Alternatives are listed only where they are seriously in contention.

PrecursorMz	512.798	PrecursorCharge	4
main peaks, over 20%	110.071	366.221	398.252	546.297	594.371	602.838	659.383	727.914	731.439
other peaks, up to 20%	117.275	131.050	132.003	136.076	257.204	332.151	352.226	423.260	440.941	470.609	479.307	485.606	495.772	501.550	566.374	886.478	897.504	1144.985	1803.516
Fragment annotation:
  495.772 y9++
  546.297 y10++ +T
  602.838 y11++ +L
  659.383 y12++ +I
  727.914 y13++ +H
  485.606 y13+++
  398.252 b3+ +RIQ
  594.371 b5+ +PV
  731.439 b6+ +H
  366.221 b6++
  479.307 b8++ +IL
  886.478 y8-NH3+
  110.071 imm H
Match: RIQPVHILTSVS[+27.9949]SLRGTR [unlikely] or RIQPVHILTSVSS[+27.9949]LRGTR [unlikely] or RIQPVHILTSVSSLRGT[+27.9949]R [unlikely]
Localization is not certain.
Neutral mass: 2047.163 Da

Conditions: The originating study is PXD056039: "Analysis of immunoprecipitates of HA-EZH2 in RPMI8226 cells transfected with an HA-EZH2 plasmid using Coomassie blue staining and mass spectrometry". Species: Homo sapiens. Sample details: strain: RPMI8226; material: myeloma cell line immunoprecipitate; genotype: transfected with HA-EZH2 plasmid; treatment: anti-HA immunoprecipitation (bait HA-EZH2); extract: anti-HA immunoprecipitate, SDS-PAGE gel band, trypsin digest. The protein sample was treated with trypsin for digestion. The spectra come from LTQ Orbitrap, and fragmentation was by HCD.